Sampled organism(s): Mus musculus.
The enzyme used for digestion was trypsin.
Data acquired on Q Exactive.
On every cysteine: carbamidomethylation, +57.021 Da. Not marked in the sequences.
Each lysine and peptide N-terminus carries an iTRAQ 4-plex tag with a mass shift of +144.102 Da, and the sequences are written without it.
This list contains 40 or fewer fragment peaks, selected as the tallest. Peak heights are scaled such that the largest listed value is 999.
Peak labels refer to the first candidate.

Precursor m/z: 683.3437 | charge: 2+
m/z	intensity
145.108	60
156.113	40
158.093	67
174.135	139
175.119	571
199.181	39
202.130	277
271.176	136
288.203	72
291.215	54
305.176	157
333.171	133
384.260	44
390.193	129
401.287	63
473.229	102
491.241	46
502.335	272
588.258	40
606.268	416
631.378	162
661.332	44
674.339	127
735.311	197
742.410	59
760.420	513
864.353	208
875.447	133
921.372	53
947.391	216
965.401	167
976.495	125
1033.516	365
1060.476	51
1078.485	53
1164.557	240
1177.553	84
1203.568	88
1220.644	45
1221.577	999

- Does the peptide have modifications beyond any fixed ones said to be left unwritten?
  Negative.

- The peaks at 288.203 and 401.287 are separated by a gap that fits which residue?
  The spacing of 113.084 matches leucine or isoleucine (L/I), whose residue mass is 113.084.

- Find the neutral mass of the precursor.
  1364.673 Da, from (m/z − 1.00728) × 2.

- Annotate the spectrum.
  145.108 (cleaved tag) | 158.093 (y1-NH3+) | 174.135 (a1+) | 175.119 (y1+) | 202.130 (b1+) | 271.176 (y2-NH3+) | 288.203 (y2+) | 305.176 (a2+) | 333.171 (b2+) | 384.260 (y3-NH3+) | 390.193 (b3+) | 401.287 (y3+) | 473.229 (b4-H2O+) | 491.241 (b4+) | 502.335 (y4+) | 588.258 (b5-H2O+) | 606.268 (b5+) | 631.378 (y5+) | 674.339 (p-H2O++) | 735.311 (b6+) | 742.410 (y6-H2O+) | 760.420 (y6+) | 864.353 (b7+) | 875.447 (y7+) | 947.391 (b8-H2O+) | 965.401 (b8+) | 976.495 (y8+) | 1033.516 (y9+) | 1060.476 (b9-H2O+) | 1078.485 (b9+) | 1164.557 (y10+)

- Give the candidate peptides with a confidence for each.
  GMGTDEETLIR
Match confidence: 99%

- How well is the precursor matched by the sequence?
  The calculated m/z is 683.3437, so the error is +0.1 ppm.